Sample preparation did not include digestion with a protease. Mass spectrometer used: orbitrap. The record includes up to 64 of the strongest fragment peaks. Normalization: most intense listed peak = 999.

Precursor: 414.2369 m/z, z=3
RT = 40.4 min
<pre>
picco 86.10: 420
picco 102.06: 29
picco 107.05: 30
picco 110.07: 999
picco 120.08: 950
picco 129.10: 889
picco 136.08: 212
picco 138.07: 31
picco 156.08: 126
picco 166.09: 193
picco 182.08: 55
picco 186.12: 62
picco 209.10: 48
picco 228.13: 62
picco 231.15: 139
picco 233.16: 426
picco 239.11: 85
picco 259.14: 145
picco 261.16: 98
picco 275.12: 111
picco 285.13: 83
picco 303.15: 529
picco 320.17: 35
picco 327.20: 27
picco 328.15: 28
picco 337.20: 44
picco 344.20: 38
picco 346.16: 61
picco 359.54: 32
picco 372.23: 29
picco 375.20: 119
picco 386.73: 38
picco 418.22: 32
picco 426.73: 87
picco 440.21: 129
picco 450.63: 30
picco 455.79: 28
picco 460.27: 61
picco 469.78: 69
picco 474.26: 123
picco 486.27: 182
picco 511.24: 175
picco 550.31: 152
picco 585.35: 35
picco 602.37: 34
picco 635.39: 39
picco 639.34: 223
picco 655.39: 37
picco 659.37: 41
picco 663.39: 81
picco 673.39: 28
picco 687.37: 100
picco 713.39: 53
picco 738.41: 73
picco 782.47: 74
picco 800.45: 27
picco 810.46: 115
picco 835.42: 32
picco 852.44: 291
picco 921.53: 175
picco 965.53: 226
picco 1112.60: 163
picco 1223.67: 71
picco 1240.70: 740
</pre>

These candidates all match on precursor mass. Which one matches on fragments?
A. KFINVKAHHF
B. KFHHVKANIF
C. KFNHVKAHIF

KFINVKAHHF, candidate A.

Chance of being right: 99%
Marked peaks: 86.10 -> immonium L/I | 110.07 -> immonium H | 120.08 -> immonium F | 166.09 -> y1 | 186.12 -> b3-H2O^2 | 209.10 -> internal AH | 228.13 -> internal IN | 233.16 -> internal FI-CO | 259.14 -> b2-NH3 | 261.16 -> internal FI | 275.12 -> internal HH | 285.13 -> y2-H2O | 303.15 -> y2 | 320.17 -> y5^2 | 327.20 -> internal INV | 337.20 -> internal KAH | 346.16 -> internal AHH | 372.23 -> b3-NH3 | 375.20 -> internal FIN | 418.22 -> y7-NH3^2 | 426.73 -> y7^2 | 440.21 -> y3 | 469.78 -> b8^2 | 474.26 -> internal KAHH | 486.27 -> b4-NH3 | 511.24 -> y4 | 602.37 -> b5 | 639.34 -> y5 | 738.41 -> y6 | 835.42 -> y7-NH3 | 852.44 -> y7 | 921.53 -> b8-NH3 | 965.53 -> y8 | 1112.60 -> y9 | 1240.70 -> parent